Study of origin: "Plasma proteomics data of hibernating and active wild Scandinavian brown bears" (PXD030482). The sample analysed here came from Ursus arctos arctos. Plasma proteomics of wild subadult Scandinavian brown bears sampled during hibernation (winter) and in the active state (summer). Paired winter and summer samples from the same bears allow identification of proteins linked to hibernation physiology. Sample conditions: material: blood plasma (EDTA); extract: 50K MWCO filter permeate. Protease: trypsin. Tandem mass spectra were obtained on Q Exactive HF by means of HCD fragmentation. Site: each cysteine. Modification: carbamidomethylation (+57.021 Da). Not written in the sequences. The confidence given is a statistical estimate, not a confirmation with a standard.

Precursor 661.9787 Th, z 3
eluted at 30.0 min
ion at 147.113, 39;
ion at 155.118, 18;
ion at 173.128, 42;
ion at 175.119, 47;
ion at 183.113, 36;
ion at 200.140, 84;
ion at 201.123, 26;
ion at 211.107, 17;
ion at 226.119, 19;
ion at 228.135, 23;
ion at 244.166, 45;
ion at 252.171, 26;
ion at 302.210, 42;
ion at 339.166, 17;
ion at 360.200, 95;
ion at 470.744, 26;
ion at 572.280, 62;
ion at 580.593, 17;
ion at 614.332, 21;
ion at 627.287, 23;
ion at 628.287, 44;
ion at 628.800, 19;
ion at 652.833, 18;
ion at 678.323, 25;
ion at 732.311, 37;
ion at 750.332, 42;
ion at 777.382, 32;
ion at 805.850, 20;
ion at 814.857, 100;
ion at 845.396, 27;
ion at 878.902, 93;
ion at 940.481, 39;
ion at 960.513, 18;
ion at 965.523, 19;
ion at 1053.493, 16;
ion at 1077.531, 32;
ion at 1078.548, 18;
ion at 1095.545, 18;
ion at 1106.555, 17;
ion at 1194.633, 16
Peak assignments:
175.119  y1
360.200  y3
572.280  y5
732.311  y6
845.396  y7
750.332  y12 2+
814.857  y13 2+
878.902  y14 2+
228.135  b2
805.850  y13-H2O 2+
211.107  b2-NH3
200.140  a2
Top hit: NLKEEDFQLLCPDGQR plus a sodium ion in place of a proton (+21.982 Da), site not determined
Match confidence: good, 90%
Observed mass: 1982.914 Da